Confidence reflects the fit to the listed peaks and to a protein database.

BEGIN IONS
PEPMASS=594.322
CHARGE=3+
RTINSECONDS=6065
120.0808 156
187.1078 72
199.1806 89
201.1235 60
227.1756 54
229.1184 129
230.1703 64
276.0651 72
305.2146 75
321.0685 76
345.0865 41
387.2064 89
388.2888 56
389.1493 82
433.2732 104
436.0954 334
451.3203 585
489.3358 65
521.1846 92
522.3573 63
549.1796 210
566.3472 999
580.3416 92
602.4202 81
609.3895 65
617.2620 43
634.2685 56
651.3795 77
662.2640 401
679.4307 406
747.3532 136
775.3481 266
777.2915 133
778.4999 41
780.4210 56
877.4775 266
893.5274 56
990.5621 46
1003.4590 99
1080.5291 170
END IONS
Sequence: LIC(cam)C(cam)DILDVLDK(tmtpro) - confident
PTMs: carbamidomethylation on C3, carbamidomethylation on C4 and a TMTpro tag on K12
Calculated mass: 1779.9435 Da
Share of listed intensity explained: 71%
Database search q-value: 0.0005
Organism: Rattus norvegicus
Order taken from the database: C4-D5
What each peak is:
451.3203,y1
566.3472,y2
679.4307,y3
778.4999,y4
893.5274,y5
227.1756,b2
387.2064,b3
662.2640,b5
775.3481,b6
1003.4590,b8
199.1806,a2
634.2685,a5
747.3532,a6
201.1235,internal-DI-28
229.1184,internal-DI
276.0651,internal-C(cam)D
321.0685,internal-C(cam)C(cam)
389.1493,internal-C(cam)DI
436.0954,internal-C(cam)C(cam)D
549.1796,internal-IC(cam)C(cam)D
305.2146,cleaved tag

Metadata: In terms of species, the sample is from Rattus norvegicus. Sample conditions: material: hippocampus; time: young adult (8 weeks old at start); tmt mix: ethanol gavage and water gavage rats; fraction: 2. Proteins were digested with trypsin. Note that the instrument was Q Exactive HF.